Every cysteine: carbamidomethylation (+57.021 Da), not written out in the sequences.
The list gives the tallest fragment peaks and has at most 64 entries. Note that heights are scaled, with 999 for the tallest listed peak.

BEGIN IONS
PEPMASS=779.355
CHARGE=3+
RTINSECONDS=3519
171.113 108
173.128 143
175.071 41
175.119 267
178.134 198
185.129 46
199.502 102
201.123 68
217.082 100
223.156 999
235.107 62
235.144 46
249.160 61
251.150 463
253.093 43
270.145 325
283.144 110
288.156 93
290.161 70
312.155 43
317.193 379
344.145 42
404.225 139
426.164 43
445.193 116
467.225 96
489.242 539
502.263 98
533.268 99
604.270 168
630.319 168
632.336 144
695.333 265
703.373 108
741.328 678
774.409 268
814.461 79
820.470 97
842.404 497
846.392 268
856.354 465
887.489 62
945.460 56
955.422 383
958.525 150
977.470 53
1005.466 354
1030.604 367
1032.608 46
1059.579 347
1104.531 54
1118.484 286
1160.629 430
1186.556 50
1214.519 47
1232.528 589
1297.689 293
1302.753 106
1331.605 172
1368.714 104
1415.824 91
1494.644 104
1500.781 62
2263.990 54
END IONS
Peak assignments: y1 +R at 175.119 | y3 +AA at 317.193 | y5 +GD at 489.242 | y6 +D at 604.270 | y7 +H at 741.328 | y8 +D at 856.354 | y9 +V at 955.422 | y10 +Y at 1118.484 | y11 +N at 1232.528 | y12 +V at 1331.605 | b2 +HI at 251.150 | b4 +TD at 467.225 | b6 +LD at 695.333 | b7 +F at 842.404 | b8 +Y at 1005.466 | b9 +V at 1104.531 | y11-H2O at 1214.519 | a2 at 223.156 | a8 at 977.470 | TD internal at 217.082 | DH internal at 253.093 | DLD internal at 344.145 | DFY internal at 426.164 | TDLD internal at 445.193
Candidate peptides:
* HITDLDFYVNYVDHDGDAAR [high]
PTMs: none | Elemental formula: C103H146N28O35 | Monoisotopic mass: 2335.0505 Da
Likely also present: SSLYGPTEMAHTTAIAAVEAASR, 3+, precursor 778.72. Ions: b2 at 175.071 | b3 at 288.156 | y4 at 404.225 | y5 at 533.268 | y6 at 632.336 | y7 at 703.373 | y8 at 774.409 | y9 at 887.489 | y10 at 958.525 | y11 at 1059.579 | y12 at 1160.629 | y13 at 1297.689 | y14 at 1368.714

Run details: The sample comes from Schistosoma mansoni. Conditions of this sample: material: esophageal fragment; time: adult, 45 days after mouse infection. The protein sample was treated with trypsin for digestion.